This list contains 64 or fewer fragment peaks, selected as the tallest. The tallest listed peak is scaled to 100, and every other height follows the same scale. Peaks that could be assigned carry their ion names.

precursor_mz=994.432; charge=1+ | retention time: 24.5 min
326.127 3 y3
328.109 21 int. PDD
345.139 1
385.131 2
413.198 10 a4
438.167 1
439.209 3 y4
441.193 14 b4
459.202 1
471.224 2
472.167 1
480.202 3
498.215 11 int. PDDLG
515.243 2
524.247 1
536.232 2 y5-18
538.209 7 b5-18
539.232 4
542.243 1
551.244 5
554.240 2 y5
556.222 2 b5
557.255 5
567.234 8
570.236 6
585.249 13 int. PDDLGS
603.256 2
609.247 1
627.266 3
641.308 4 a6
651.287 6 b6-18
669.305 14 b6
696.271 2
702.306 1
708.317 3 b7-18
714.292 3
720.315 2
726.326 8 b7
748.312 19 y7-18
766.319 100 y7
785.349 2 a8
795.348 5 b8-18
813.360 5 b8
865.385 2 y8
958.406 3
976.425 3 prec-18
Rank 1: EVPDDLGSY
Chance of being right: 0.99
PTMs: none
Formula: C43H63N9O18
Explained intensity: 81%
Bonds covered: 7 of 8
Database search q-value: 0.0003
Protein's organism: Homo sapiens
Observed mass: 993.425 Da
Order not fixed by the main ion series: P3-D4

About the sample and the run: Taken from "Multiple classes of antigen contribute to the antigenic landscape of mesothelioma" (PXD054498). The biological material was derived from Homo sapiens. The sample: material: pleural effusion cells; clinical group: epithelioid malignant pleural mesothelioma; extract: HLA class I peptides (W6/32 immunoprecipitation). The spectra come from peptides that were not subjected to protease digestion. Recorded on Bruker Daltonics timsTOF series.